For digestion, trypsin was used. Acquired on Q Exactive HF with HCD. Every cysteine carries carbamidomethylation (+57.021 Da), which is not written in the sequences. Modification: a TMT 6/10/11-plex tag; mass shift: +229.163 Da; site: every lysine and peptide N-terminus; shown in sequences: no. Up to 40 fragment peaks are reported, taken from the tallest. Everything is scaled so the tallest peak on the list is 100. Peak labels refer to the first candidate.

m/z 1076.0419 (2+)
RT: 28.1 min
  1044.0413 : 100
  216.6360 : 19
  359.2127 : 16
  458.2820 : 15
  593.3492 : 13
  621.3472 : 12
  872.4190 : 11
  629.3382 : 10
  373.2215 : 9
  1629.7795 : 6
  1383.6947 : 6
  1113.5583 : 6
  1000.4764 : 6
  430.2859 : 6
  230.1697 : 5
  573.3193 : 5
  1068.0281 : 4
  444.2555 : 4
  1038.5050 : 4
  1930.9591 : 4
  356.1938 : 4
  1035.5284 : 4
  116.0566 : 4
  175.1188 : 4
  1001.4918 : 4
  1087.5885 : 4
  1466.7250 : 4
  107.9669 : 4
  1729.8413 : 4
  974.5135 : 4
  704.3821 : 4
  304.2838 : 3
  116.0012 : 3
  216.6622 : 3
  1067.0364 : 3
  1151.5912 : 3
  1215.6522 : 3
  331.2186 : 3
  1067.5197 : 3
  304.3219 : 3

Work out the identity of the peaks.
[(175.12, "y1"), (373.22, "y3"), (444.26, "y4"), (629.34, "y6"), (872.42, "y9"), (1000.48, "y10"), (1113.56, "y11"), (1383.69, "y14"), (359.21, "b1"), (458.28, "b2"), (621.35, "b3"), (1038.51, "b7"), (1151.59, "b8"), (356.19, "y3-NH3"), (1466.73, "y15-CH4SO"), (704.38, "b4-CH4SO"), (974.51, "b7-CH4SO"), (1215.65, "b9-CH4SO"), (331.22, "a1"), (430.29, "a2"), (593.35, "a3"), (1044.04, "prec-CH4SO++"), (1067.04, "prec-H2O++"), (1067.52, "prec-NH3++"), (230.17, "cleaved tag"), (1068.03, "prec-NH3++ isotope")]

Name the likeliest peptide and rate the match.
EVYM(ox)GNVIQGGEGQAPTR (confident, 99%)

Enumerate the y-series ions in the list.
y1, y3, y4, y6, y9, y10, y11 and y14.

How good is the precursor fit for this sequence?
The mass error is +2.9 ppm, as the calculated m/z is 1076.0387.